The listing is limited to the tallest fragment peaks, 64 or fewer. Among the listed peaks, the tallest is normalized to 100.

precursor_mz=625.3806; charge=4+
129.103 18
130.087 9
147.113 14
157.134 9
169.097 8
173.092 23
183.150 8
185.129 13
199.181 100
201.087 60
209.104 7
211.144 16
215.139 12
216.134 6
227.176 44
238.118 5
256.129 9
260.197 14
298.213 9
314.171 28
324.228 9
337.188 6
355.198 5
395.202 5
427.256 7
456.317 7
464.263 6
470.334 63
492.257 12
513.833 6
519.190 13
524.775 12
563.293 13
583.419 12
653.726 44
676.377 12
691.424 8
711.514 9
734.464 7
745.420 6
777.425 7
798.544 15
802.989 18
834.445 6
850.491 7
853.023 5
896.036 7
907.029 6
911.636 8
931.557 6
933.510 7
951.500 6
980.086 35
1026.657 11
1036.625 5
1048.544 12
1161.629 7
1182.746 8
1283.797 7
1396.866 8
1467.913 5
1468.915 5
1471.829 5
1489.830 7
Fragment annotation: 129.103 y1-H2O; 130.087 y1-NH3; 147.113 y1; 157.134 internal LA-CO; 169.097 internal PA; 173.092 internal AE-CO; 183.150 internal LP-CO; 185.129 internal LA; 199.181 a2; 201.087 internal AE; 209.104 internal HA; 211.144 internal LP; 215.139 internal LT; 216.134 internal SK; 227.176 b2; 238.118 internal PAS-H2O; 256.129 internal PAS; 260.197 y2; 298.213 b3; 314.171 internal LAE; 324.228 internal IPL; 355.198 internal PASV; 395.202 internal ASVH; 427.256 b4; 456.317 y8^2; 470.334 y4; 492.257 internal PASVH; 513.833 y9^2; 563.293 internal PASVHA; 583.419 y5; 653.726 y19^3; 691.424 y20^3; 711.514 y6; 734.464 y14^2; 798.544 y7; 802.989 y15^2; 896.036 y17^2; 911.636 y8; 931.557 y18^2; 980.086 y19^2; 1026.657 y9; 1036.625 y20^2; 1182.746 y11; 1283.797 y12; 1396.866 y13; 1467.913 y14; 1468.915 y14 M+1
Proposed peptide: LLAELPASVHALTGVDLSKIPLIK (prob. 99%)
Modified residues: none
Elemental formula: C116H200N28O32
Error: +2.0 ppm
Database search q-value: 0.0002
Protein: Flotillin-2 (FLOT2, Q14254)
Protein positions: 398-421
Species: Homo sapiens
Precursor neutral mass: 2497.493 Da
Stretches of unproven order: S8-V9, G14-V15, P21-L22

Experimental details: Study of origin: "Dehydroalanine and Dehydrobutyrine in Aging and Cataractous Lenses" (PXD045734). Species of origin: Homo sapiens. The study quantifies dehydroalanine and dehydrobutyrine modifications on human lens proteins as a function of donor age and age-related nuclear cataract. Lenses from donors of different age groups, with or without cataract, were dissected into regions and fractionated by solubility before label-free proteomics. Sample details: material: lens fiber cells; extract: urea-insoluble fraction. Digestion: trypsin. Fragmentation was carried out by HCD, with Q Exactive as the instrument.